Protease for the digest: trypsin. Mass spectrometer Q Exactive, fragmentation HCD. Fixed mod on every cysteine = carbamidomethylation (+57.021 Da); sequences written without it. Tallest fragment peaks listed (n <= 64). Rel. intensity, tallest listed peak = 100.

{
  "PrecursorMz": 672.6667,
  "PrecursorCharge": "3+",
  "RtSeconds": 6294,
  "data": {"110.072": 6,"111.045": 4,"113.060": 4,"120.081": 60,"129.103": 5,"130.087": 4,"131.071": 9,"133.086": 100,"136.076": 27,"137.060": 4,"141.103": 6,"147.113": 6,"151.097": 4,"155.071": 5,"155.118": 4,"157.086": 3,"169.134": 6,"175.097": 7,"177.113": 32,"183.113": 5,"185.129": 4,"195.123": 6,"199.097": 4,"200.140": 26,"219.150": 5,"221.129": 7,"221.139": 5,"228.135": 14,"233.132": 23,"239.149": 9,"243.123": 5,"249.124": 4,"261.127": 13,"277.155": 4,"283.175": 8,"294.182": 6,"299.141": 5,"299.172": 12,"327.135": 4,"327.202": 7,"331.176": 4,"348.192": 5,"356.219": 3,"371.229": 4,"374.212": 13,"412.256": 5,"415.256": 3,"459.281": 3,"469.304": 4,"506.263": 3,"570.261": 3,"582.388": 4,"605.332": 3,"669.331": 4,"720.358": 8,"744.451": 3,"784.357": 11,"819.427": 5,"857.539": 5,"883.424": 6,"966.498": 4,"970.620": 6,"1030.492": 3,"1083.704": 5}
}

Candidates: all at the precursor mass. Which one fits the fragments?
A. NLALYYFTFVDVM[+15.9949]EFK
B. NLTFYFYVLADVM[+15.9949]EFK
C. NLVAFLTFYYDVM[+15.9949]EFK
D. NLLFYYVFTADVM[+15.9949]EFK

Which one? A, NLALYYFTFVDVM[+15.9949]EFK. Looking at matched b and y ions, we get 10 for A, 6 for B, 7 for C and 6 for D.

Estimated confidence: high, 99%
Fragment assignments: 147.11 y1, 294.18 y2, 570.26 y4, 669.33 y5, 784.36 y6, 883.42 y7, 1030.49 y8, 228.14 b2, 299.17 b3, 412.26 b4, 129.10 y1-H2O, 130.09 y1-NH3, 277.16 y2-NH3, 506.26 y4-CH4SO, 605.33 y5-CH4SO, 720.36 y6-CH4SO, 819.43 y7-CH4SO, 966.50 y8-CH4SO, 200.14 a2, 348.19 internal-ALY, 120.08 imm F, 136.08 imm Y
Probable second peptide in the scan: M[+15.9949]IIIIIEIIEK, 2+, precursor 672.41. Ions: 261.13 b2, 374.21 b3, 744.45 y6, 857.54 y7, 970.62 y8, 1083.70 y9